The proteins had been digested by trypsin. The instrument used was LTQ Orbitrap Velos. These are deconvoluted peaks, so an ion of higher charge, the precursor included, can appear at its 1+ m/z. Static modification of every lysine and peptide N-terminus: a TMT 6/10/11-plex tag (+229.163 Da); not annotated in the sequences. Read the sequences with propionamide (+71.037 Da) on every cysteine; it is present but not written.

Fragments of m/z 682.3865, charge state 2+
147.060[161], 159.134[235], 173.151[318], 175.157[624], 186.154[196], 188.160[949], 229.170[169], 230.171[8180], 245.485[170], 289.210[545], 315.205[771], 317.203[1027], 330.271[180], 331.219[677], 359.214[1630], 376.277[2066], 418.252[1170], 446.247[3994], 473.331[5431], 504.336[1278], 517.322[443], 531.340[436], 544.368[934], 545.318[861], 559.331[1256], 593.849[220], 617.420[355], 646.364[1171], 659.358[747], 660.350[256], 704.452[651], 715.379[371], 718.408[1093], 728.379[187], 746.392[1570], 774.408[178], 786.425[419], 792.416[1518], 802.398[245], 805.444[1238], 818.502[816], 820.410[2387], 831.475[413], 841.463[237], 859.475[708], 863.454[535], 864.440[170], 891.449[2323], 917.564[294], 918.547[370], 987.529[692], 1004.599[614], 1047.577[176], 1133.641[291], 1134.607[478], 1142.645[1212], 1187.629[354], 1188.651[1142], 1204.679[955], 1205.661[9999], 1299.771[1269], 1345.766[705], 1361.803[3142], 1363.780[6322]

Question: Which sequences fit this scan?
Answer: SELSCAPK [0.99]

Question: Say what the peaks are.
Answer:
  376.277 y1
  473.331 y2
  544.368 y3
  718.408 y4
  805.444 y5
  1047.577 y7
  317.203 b1
  446.247 b2
  559.331 b3
  646.364 b4
  820.410 b5
  891.449 b6
  802.398 b5-H2O
  289.210 a1
  418.252 a2
  531.340 a3
  792.416 a5
  863.454 a6
  1363.780 parent
  230.171 cleaved tag

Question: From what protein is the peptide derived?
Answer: Coronin-1C (Coro1c, Q9WUM4), residues 420 to 427.

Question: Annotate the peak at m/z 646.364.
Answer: The signal at m/z 646.364 corresponds to b4, namely the first 4 residues (SELS), charge 1+.

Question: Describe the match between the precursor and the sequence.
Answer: +0.1 ppm, based on a calculated m/z of 682.3864.